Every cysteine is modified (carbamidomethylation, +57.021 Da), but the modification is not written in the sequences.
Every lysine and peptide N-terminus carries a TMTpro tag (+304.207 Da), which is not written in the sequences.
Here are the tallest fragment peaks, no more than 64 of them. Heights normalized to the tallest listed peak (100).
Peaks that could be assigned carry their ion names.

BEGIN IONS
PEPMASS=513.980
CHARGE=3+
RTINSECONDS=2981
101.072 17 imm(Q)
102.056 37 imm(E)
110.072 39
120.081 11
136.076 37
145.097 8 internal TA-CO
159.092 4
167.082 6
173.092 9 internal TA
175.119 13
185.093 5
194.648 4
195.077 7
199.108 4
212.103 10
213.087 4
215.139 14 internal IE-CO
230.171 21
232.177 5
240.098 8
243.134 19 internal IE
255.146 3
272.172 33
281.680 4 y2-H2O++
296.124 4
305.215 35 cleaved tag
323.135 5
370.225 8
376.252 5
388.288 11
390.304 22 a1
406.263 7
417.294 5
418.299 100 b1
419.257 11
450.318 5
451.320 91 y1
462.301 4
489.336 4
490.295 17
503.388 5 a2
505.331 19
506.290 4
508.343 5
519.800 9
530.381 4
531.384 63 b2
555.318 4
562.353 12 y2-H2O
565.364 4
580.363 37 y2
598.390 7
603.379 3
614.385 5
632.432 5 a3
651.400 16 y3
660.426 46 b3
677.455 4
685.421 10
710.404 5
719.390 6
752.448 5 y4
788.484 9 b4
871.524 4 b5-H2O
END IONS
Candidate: LIEQTAEK
Match confidence: 0.99
Runners-up: none
Modified residues: only the fixed ones
Chemical formula: C56[13C]14H120N12[15N]4O21
Bonds covered: 7 of 7
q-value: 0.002
Protein: Protein FREE1 (FREE1, Q9ASS2)
Location: 424-431
Neutral mass: 1538.918 Da
Order taken from the database: none

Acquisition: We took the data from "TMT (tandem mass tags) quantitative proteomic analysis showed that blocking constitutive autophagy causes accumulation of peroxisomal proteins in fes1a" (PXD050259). Taxonomy: Arabidopsis thaliana. Experimental condition: material: seedlings; medium: MS solid medium. Proteins were subjected to digestion with trypsin. The measurements used Q Exactive HF as the mass spectrometer and HCD for fragmentation.